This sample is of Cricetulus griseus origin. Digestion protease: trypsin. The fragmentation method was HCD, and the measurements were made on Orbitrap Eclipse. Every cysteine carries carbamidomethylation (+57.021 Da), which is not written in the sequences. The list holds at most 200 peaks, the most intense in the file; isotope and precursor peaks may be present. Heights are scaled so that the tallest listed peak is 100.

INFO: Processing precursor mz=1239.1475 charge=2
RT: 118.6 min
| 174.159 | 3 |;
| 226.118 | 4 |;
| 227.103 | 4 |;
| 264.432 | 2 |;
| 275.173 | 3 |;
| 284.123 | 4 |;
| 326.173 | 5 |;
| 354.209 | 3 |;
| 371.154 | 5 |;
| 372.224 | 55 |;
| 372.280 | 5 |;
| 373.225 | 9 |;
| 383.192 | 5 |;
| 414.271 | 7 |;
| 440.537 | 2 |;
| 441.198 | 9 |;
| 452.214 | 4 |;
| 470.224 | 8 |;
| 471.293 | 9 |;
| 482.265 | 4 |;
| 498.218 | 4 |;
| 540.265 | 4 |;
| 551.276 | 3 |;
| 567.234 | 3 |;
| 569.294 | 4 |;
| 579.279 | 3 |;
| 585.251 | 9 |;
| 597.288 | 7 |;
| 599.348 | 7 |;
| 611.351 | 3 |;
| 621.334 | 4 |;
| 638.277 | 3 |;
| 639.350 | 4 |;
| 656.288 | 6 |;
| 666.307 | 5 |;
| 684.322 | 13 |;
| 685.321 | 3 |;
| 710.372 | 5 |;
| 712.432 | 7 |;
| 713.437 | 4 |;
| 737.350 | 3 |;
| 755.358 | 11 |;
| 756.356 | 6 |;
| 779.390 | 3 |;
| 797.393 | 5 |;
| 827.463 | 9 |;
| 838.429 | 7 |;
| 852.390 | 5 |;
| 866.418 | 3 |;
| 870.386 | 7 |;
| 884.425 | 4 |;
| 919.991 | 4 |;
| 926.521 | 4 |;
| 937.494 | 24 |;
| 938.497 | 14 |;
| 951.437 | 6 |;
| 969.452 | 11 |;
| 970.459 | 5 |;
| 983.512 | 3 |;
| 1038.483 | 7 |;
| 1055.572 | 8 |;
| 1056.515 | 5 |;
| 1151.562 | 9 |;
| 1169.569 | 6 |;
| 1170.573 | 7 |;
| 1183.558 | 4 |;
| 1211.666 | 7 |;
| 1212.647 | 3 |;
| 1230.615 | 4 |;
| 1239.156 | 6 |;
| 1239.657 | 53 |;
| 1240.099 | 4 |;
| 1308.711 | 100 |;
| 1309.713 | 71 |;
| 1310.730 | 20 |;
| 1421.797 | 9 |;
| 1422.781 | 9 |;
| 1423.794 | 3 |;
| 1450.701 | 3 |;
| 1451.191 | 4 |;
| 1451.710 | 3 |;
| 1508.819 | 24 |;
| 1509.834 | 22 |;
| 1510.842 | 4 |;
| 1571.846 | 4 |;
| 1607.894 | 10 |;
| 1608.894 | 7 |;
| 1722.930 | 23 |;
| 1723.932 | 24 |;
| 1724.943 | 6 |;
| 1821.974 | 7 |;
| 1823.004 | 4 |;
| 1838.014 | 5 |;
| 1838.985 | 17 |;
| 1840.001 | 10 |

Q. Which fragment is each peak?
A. 275.173 = y3 | 372.224 = y4 | 471.293 = y5 | 599.348 = y6 | 712.432 = y7 | 827.463 = y8 | 926.521 = y9 | 1055.572 = y10 | 1211.666 = y12 | 1308.711 = y13 | 1421.797 = y14 | 1508.819 = y15 | 1607.894 = y16 | 1722.930 = y17 | 1821.974 = y18 | 656.288 = b7 | 755.358 = b8 | 870.386 = b9 | 969.452 = b10 | 1169.569 = b12 | 638.277 = b7-18 | 737.350 = b8-18 | 951.437 = b10-18 | 1038.483 = b11-18 | 1151.562 = b12-18 | 1230.615 = prec-17^2+ | 226.118 = PGA internal | 227.103 = PE internal | 284.123 = GPE internal | 326.173 = PEV internal | 371.154 = SGPE internal | 383.192 = GPEV internal | 441.198 = PEVD internal | 540.265 = PEVDV internal | 597.288 = PGVEVD internal | 373.225 = y4 isotope | 713.437 = y7 isotope | 756.356 = b8 isotope | 970.459 = b10 isotope | 1170.573 = b12 isotope | 1309.713 = y13 isotope | 1509.834 = y15 isotope | 1510.842 = y15 2nd isotope | 1608.894 = y16 isotope | 1723.932 = y17 isotope | 1724.943 = y17 2nd isotope

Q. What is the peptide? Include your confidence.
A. GEVSGPEVDVSLPGVEVDIQVPGAK
How sure: 90%

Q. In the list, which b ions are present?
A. b7, b8, b9, b10 and b12.

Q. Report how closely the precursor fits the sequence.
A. Against the calculated m/z of 1239.1421, the error is +4.3 ppm.

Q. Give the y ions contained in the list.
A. y3, y4, y5, y6, y7, y8, y9, y10, y12, y13, y14, y15, y16, y17 and y18.